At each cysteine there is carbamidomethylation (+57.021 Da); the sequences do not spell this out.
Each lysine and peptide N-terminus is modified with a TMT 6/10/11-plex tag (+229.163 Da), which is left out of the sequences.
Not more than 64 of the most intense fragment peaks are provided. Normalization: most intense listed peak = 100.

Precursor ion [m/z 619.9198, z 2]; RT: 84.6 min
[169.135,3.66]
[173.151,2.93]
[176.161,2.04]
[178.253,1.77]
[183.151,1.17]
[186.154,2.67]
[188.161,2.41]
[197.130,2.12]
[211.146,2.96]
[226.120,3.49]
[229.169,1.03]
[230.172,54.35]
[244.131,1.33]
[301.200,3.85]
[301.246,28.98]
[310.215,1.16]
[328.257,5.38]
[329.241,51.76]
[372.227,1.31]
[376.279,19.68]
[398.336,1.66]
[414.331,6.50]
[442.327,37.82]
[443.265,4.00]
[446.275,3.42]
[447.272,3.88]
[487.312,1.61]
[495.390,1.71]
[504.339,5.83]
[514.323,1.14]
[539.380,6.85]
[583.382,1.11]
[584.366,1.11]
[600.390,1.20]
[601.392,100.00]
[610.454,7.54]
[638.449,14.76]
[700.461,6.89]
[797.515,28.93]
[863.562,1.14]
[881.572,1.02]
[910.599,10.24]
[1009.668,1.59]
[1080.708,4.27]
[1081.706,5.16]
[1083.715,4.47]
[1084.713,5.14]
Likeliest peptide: VLPVPQK
How sure: very strong
Alternative assignments: none found
Modifications: only the fixed ones; Share of listed intensity explained: 86%; Cleavages seen: 6 of 6; Taxon: Bos taurus
Assignments:
  169.135 internal PV-CO
  183.151 internal LP-CO
  197.130 internal PV
  211.146 internal LP
  226.120 internal PQ
  230.172 cleaved tag
  301.246 a1
  310.215 internal LPV
  329.241 b1
  376.279 y1
  414.331 a2
  442.327 b2
  487.312 y2-NH3
  504.339 y2
  539.380 b3
  583.382 y3-H2O
  584.366 y3-NH3
  601.392 y3
  610.454 a4
  638.449 b4
  700.461 y4
  797.515 y5
  863.562 b6
  910.599 y6

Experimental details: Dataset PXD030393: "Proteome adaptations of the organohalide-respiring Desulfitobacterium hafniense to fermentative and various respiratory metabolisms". The sample comes from Desulfitobacterium hafniense DCB-2. Sample conditions: strain: DCB-2; material: cells; extract: OFF-Gel peptide fraction; fraction: 12. Digest: trypsin. Mass spectrometer Orbitrap Fusion Lumos, fragmentation HCD.